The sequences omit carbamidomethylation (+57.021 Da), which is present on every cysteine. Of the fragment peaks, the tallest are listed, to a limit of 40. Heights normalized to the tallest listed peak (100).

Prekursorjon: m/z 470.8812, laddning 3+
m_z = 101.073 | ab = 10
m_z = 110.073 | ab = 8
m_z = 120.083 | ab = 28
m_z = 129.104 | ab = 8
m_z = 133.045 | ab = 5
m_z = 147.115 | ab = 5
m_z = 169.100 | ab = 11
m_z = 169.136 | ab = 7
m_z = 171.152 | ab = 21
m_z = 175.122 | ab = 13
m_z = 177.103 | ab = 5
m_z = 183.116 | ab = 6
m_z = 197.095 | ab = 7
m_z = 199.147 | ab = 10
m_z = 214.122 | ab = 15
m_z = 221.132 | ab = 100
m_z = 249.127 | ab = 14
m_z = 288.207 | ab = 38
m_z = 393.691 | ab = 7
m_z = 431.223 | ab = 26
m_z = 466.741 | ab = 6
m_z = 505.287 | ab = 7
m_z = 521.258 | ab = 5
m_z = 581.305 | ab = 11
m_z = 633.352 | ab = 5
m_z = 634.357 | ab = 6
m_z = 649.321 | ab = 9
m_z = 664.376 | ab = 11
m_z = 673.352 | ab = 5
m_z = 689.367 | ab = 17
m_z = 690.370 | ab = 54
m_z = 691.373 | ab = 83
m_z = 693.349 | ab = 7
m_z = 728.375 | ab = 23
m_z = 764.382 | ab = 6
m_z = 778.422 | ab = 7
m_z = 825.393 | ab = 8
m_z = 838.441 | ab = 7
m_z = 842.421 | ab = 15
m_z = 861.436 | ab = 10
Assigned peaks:
175.122	y1 +R
521.258	y4 +TMN
649.321	y5 +Q
393.691	y6²⁺ +H
133.045	a1
110.073	H immonium
120.083	F immonium
Rank 1: CSMFVHQTMNR
Certainty: high, 90%
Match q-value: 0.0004
Neutral mass: 1409.622 Da

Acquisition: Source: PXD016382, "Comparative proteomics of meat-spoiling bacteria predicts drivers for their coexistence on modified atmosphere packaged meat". Experimental condition: material: bacterial cells; medium: meat simulation medium; time: exponential growth phase. Cleaved with trypsin. The instrument was Q Exactive HF-X, and the fragmentation method was HCD.